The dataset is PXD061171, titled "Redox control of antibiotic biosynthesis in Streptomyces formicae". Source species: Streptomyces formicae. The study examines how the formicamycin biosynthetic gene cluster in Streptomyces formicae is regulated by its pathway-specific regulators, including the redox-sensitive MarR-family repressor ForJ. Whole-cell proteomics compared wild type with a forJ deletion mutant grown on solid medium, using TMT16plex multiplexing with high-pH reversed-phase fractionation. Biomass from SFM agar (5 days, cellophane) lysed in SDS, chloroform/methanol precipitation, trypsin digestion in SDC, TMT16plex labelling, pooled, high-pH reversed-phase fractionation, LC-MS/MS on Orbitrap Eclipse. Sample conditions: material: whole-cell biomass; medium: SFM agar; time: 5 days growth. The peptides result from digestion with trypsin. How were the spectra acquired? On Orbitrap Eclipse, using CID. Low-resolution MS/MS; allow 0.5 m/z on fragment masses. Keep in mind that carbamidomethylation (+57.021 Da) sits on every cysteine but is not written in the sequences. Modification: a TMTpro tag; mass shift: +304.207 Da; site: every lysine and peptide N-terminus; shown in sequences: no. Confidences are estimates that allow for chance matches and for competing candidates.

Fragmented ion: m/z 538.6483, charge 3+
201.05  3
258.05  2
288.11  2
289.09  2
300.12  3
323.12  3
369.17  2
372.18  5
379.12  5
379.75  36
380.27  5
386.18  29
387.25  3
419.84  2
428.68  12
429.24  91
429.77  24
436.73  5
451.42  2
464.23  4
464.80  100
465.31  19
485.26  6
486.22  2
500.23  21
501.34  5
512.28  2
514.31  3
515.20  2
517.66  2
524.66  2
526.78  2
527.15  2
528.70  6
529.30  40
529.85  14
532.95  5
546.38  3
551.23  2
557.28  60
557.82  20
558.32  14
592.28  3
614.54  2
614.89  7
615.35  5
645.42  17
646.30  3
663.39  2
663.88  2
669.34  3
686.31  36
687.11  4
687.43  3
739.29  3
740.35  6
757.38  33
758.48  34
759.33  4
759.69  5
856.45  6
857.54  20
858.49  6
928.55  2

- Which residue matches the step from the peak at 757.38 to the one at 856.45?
  The gap equals 99.07 and corresponds to valine (V), which has a residue mass of 99.07.

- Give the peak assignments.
  386.18 y3 +PNR, 500.23 y4 +N, 557.28 y5 +G, 686.31 y6 +E, 757.38 y7 +A, 379.12 y7^2+, 856.45 y8 +V, 428.68 y8^2+, 485.26 y9^2+ +L, 546.38 b3 +AGI, 645.42 b4 +V, 758.48 b5 +L, 857.54 b6 +V, 429.77 b6^2+, 928.55 b7 +A, 464.80 b7^2+, 529.30 b8^2+ +E, 557.82 b9^2+ +G, 614.89 b10^2+ +N, 663.39 b11^2+ +P, 369.17 y3-17, 739.29 y7-18, 387.25 y3 iso1, 501.34 y4 iso1, 646.30 b4 iso1, 687.11 y6 iso1, 759.33 b5 iso1, 858.49 b6 iso1

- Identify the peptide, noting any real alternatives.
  {"AGIVLVAEGNPNR": "99%"}